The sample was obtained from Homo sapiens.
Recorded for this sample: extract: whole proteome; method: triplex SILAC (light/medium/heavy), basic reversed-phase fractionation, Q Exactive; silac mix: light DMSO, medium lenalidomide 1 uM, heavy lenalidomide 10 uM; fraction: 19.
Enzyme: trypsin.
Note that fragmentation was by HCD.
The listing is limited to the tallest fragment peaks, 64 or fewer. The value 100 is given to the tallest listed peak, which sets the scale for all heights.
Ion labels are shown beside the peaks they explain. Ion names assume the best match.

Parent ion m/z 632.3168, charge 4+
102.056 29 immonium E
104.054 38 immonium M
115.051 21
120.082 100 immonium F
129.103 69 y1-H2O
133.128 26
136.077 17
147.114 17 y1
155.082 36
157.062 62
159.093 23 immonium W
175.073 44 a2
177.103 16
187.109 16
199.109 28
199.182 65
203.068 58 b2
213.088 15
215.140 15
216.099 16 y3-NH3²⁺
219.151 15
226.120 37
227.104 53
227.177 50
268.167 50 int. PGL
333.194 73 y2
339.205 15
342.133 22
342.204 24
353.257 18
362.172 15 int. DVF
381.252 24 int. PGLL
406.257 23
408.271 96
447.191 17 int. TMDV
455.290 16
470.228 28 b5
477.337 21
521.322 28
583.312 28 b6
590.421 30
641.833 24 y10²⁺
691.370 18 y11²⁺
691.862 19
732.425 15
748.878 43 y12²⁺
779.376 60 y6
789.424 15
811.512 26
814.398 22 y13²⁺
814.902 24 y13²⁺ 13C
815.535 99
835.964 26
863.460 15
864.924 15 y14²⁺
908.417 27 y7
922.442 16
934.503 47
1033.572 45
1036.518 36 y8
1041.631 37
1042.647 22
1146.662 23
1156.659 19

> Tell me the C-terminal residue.
Lysine, i.e. K.

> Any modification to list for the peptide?
No, there is none to report.

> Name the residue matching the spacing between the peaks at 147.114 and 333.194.
Peak-to-peak difference 186.080; matches tryptophan (W), residue mass 186.079.

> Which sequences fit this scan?
SDPGLLTNTMDVFVKEPSFDWK
Estimated confidence: confident, 99%

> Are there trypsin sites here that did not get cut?
1 (after K15).

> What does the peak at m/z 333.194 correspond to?
You are looking at y2 at m/z 333.194, which corresponds to the last 2 residues (WK), charge 1+.